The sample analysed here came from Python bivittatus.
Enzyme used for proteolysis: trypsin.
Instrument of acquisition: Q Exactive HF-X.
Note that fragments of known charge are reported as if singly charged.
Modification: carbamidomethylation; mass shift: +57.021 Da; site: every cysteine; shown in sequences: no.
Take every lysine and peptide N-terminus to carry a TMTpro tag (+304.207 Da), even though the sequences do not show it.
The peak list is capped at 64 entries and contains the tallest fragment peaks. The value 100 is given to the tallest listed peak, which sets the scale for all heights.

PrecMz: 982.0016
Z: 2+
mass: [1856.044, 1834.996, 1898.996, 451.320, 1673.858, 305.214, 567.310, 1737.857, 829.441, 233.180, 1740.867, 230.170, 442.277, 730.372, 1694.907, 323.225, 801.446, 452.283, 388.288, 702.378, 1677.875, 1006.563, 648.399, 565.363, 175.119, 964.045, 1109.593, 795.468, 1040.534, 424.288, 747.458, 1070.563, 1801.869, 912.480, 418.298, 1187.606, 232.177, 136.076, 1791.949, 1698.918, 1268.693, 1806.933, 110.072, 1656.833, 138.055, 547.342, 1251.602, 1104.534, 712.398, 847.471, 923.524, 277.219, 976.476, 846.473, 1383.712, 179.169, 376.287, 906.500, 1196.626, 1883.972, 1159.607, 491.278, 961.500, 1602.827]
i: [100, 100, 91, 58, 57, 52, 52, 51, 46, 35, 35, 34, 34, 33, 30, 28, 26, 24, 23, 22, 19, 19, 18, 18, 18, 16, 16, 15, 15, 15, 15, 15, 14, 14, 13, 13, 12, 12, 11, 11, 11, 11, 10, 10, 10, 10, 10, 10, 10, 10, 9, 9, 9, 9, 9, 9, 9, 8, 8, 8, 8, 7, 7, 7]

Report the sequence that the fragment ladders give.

The neutral mass is 1961.989 Da for the 2+ precursor at m/z 982.0016.

Series: y; read from: C-terminus; start: water plus a proton (19.018):
y1 451.320: +432.302 = K(+304.21)
y2 565.363: +114.043 = N
y3 712.398: +147.035 = M(+15.99)
From: last y ion; to: whole peptide (MH+); difference: 1250.60 = an open gap

b series read N-terminus first; origin at a proton (1.007):
b1 452.283: +451.276 = F with the terminal +304.21
b2 567.310: +115.027 = D
b3 730.372: +163.062 = Y
b4 829.441: +99.069 = V
b5 976.476: +147.035 = M(+15.99)
b6 1104.534: +128.058 = Q
b7 1251.602: +147.068 = F
Remainder from the last b ion to MH+ minus water: 693.38 = an open gap

With a calculated mass of 1961.988 Da, FDYVM(ox)QFM(ox)NK is the matched peptide.

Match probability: 0.99
Peak identities: 451.320: y1; 565.363: y2; 712.398: y3; 452.283: b1; 567.310: b2; 730.372: b3; 829.441: b4; 976.476: b5; 1104.534: b6; 1251.602: b7; 648.399: y3-64; 795.468: y4-64; 923.524: y5-64; 1070.563: y6-64; 912.480: b5-64; 1040.534: b6-64; 1187.606: b7-64; 424.288: a1; 702.378: a3; 801.446: a4; 136.076: imm. Y; 305.214: intact tag